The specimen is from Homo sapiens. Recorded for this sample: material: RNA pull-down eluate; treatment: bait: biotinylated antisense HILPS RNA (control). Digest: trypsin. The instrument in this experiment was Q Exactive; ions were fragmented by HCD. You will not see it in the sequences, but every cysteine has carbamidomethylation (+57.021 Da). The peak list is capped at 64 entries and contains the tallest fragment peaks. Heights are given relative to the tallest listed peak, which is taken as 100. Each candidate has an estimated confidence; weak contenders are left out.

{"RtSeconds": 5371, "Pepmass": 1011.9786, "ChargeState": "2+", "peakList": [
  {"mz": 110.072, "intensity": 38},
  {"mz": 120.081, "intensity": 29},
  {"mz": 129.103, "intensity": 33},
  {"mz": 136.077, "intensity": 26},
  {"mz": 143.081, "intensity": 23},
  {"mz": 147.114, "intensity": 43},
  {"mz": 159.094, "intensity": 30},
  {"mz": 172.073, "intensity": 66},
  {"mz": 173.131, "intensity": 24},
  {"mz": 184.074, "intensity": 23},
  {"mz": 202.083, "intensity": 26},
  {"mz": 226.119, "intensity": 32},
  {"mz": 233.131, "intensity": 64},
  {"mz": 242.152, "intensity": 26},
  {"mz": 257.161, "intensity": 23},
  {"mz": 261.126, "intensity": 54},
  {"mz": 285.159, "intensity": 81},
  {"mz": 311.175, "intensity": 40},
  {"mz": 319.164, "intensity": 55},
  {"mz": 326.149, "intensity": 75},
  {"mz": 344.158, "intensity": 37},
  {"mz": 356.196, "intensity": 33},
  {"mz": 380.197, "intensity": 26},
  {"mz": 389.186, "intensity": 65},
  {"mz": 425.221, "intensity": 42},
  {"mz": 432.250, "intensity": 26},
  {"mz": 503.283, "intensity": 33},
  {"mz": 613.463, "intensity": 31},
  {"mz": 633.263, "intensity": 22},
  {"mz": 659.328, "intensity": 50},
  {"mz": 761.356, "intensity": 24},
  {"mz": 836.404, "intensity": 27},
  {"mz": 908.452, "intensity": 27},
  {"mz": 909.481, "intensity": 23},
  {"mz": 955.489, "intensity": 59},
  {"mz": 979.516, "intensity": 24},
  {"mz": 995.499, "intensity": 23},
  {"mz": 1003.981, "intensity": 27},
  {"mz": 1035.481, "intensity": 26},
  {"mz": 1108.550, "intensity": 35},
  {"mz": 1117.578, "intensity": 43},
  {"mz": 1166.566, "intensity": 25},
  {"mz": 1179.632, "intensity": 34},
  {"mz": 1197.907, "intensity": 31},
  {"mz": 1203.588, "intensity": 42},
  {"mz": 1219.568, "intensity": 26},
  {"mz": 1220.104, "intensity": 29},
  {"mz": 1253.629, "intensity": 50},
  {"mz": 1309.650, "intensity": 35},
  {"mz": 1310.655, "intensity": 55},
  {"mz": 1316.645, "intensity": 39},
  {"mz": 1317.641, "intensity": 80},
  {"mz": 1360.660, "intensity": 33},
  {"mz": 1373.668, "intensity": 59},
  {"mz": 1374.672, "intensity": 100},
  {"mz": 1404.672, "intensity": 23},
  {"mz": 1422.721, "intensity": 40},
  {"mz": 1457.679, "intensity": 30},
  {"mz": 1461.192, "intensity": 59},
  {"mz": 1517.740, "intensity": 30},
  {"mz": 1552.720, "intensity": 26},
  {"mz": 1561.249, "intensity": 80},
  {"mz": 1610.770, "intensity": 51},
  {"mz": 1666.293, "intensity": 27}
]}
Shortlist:
  NGIAFM(+15.99)GPPSQAM(+15.99)WALGDK	99%
Modified residues: oxidation on M6 and oxidation on M13
Molecular formula: C89H135N23O27S2
Error: +4.3 ppm
Cleavages seen: 10 of 18
From protein: Acetyl-CoA carboxylase 1 (ACACA, Q13085)
Residues: 225-243
Species: Homo sapiens
Fragment matches:
imm. F	120.081
y1-H2O	129.103
y1	147.114
imm. W	159.094
b2	172.073
int(GIA)	242.152
a3	257.161
b3	285.159
y3	319.164
b4	356.196
y4	432.250
y5	503.283
y7	836.404
y12	1316.645
y13	1373.668